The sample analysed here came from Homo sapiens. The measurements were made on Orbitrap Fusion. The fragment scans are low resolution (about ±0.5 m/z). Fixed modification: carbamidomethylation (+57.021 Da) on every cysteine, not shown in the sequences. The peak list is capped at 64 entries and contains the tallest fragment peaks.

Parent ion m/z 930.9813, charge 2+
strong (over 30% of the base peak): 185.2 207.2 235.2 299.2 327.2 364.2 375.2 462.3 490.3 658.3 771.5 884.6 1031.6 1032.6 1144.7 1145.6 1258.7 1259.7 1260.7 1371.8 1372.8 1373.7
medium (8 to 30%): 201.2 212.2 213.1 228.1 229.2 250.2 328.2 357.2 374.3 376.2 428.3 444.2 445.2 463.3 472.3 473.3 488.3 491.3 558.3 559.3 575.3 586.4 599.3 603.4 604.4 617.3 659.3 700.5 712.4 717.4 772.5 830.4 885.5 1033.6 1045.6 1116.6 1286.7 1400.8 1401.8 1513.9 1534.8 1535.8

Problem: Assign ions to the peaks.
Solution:
ion	m/z
y1	185.2
y3	428.3
y4	559.3
y5	658.3
y6	771.5
y7	884.6
y8	1031.6
y9	1144.7
y10	1258.7
y11	1371.8
y12	1534.8
b2	213.1
b3	327.2
b4	490.3
b5	603.4
b6	717.4
b7	830.4
b4-H2O	472.3
b4-NH3	473.3
b5-NH3	586.4
b6-NH3	700.5
a5	575.3
y2 or a3	299.2
b4+i	491.3
y5+i	659.3
y6+i	772.5
y7+i	885.5
y8+i	1032.6
y9+i	1145.6
y10+i	1259.7
y11+i	1372.8

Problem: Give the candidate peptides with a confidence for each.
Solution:
1. DPNYLNLFIIVMENR[Label:13C(6)15N(4)] (confident, 99%)

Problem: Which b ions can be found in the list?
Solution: b2, b3, b4, b5, b6 and b7.

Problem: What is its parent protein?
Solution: Ubiquitin-protein ligase E3A (UBE3A, Q05086), residues 280 to 294.

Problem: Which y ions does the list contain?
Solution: y1, y3, y4, y5, y6, y7, y8, y9, y10, y11 and y12.